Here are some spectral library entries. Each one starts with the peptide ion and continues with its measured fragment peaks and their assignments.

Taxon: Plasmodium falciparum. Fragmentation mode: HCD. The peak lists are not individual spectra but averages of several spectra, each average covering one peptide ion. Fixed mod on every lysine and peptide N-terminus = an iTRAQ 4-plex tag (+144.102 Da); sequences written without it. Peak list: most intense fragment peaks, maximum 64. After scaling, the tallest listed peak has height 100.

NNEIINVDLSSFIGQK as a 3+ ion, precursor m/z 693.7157
<peaks>
moz:291.215 | rel:100 | assignment:y1
moz:404.299 | rel:25
moz:136.076 | rel:23
moz:275.081 | rel:20
moz:615.322 | rel:19 | assignment:b4
moz:476.295 | rel:18 | assignment:y3
moz:502.238 | rel:18 | assignment:b3
moz:207.076 | rel:17
moz:420.257 | rel:16
moz:179.081 | rel:15
moz:133.043 | rel:14
moz:145.108 | rel:14 | assignment:tag ion
moz:157.097 | rel:13
moz:557.316 | rel:13
moz:704.386 | rel:13
moz:110.071 | rel:11
moz:389.182 | rel:10
moz:228.134 | rel:10
moz:129.102 | rel:10
moz:143.081 | rel:10
moz:402.246 | rel:9 | assignment:y2-NH3
moz:728.406 | rel:8 | assignment:b5
moz:617.326 | rel:8
moz:438.144 | rel:8
moz:589.379 | rel:7 | assignment:y4
moz:842.448 | rel:7 | assignment:b6
moz:346.176 | rel:7
moz:303.112 | rel:6
moz:228.182 | rel:6
moz:504.242 | rel:6
moz:249.159 | rel:6
moz:320.160 | rel:6
moz:817.465 | rel:6
moz:288.203 | rel:6
moz:326.146 | rel:5
moz:507.290 | rel:5
moz:709.401 | rel:5
moz:230.059 | rel:5
moz:256.165 | rel:5
moz:201.123 | rel:5
moz:580.218 | rel:5
moz:175.119 | rel:5
moz:655.362 | rel:4
moz:393.122 | rel:4
moz:260.106 | rel:4
moz:831.422 | rel:4
moz:534.300 | rel:4
moz:1067.563 | rel:4
moz:1056.544 | rel:4 | assignment:b8
moz:212.103 | rel:4
moz:159.092 | rel:4
moz:258.054 | rel:4
moz:130.065 | rel:4
moz:654.358 | rel:4
moz:492.191 | rel:4
moz:410.149 | rel:4
moz:406.241 | rel:4
moz:716.395 | rel:4
moz:246.193 | rel:3
moz:677.410 | rel:3
moz:405.258 | rel:3
moz:279.134 | rel:3
moz:251.102 | rel:3
moz:279.161 | rel:3
</peaks>
Posterior probability: 99%